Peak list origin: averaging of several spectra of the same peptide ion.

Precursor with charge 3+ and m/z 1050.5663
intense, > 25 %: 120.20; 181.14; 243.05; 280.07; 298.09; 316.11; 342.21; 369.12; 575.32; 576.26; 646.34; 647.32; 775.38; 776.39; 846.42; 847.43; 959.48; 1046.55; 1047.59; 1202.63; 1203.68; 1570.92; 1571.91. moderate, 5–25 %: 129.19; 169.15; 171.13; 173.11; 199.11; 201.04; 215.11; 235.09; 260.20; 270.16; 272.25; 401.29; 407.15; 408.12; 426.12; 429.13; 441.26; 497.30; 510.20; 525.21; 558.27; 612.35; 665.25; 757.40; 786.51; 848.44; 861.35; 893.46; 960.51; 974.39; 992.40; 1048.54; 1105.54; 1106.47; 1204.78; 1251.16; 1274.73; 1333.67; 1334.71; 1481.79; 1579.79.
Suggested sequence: ELVVSFGEMLIDFVPTVAGVSLAEAPAFLK (99%)
Chemical formula: C148H233N31O42S; Share of listed intensity explained: 66%; Protein's organism: Zea mays; Residues whose order the peaks leave open: E1-L2, S5-E8, I11-D12, F13-V14, P15-A18, G19-V20, P26-A27, L29-K30
Marked peaks: 575.32 y5; 1046.55 y10; 846.42 y8; 646.34 y6; 120.20 imm F; 243.05 b2; 342.21 b3; 1047.59 y10 isotope; 1202.63 y12; 1571.91 y16 isotope; 959.48 y9; 775.38 y7; 1203.68 y12 isotope; 1570.92 y16; 576.26 y5 isotope; 647.32 y6 isotope; 847.43 y8 isotope; 776.39 y7 isotope; 992.40 b9; 960.51 y9 isotope; 1105.54 b10; 407.15 y3; 260.20 y2; 441.26 b4; 1333.67 b12; 215.11 a2; 974.39 b9-H2O or b18^2+; 558.27 y5-NH3; 1334.71 b12 isotope; 1579.79 b14; 861.35 b8; 1106.47 b10 isotope; 510.20 b5-H2O; 757.40 y7-H2O

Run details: Material from Zea mays was analysed. Fragmentation | HCD. MS2 resolution: low (0.5 m/z tolerance).